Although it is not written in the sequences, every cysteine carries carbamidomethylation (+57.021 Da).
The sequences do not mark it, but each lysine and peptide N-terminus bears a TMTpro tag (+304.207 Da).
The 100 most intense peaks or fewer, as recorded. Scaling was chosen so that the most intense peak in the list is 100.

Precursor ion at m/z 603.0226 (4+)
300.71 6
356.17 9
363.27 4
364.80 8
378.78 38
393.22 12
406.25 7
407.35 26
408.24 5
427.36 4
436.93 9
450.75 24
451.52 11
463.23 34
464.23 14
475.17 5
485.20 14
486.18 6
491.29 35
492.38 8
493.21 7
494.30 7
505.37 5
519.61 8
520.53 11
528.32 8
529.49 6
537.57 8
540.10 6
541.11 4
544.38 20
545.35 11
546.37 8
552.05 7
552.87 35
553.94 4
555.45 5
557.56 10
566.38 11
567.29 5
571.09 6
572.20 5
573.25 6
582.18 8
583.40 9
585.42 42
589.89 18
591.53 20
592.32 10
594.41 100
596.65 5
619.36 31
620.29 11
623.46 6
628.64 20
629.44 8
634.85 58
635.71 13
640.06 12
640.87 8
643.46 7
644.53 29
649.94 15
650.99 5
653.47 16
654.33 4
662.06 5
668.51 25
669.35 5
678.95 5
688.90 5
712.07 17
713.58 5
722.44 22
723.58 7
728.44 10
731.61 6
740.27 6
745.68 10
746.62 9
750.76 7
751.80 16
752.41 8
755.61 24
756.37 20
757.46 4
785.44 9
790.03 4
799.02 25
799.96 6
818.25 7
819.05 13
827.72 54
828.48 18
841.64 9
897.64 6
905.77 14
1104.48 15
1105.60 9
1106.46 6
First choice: GEQHGSSSGSSS[Dehydrated]SYGQHGSGSR
Probability: 35%
Runners-up: GEQHGSSSGSSSS[Dehydrated]YGQHGSGSR (35%); GEQHGSSSGSS[Dehydrated]SSYGQHGSGSR (5%); GEQHGSSSGS[Dehydrated]SSSYGQHGSGSR (5%); something unlisted (20%)
Organism: Homo sapiens
Peak labels, assuming the first: 406.25 = y4, 463.23 = y5, 728.44 = y7, 364.80 = y7++, 785.44 = y8, 393.22 = y8++, 1104.48 = y11, 552.87 = y11++, 640.06 = y13++, 668.51 = y14++, 712.07 = y15++, 755.61 = y16++, 799.02 = y17++, 827.72 = y18++, 491.29 = b2, 619.36 = b3, 378.78 = b4++, 407.35 = b5++, 450.75 = b6++, 566.38 = b9++, 653.47 = b11++, 841.64 = b15++, 905.77 = b16++, 722.44 = b13-H2O++, 464.23 = y5 M+1, 492.38 = b2 M+1, 620.29 = b3 M+1, 1105.60 = y11 M+1

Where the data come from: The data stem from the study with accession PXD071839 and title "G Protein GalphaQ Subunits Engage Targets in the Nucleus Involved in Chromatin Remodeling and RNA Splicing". Taxon: Homo sapiens. Conditions of this sample: strain: HEK293A; material: cells; extract: streptavidin pulldown of biotinylated proteins; multiplexed conditions: Galphaq(Q209L)-TurboID, Galphaq(wild type)-TurboID, TurboID-CaaX control. Digestion: trypsin. Setup: Orbitrap Fusion, CID. The fragment scans are low resolution (about ±0.5 m/z).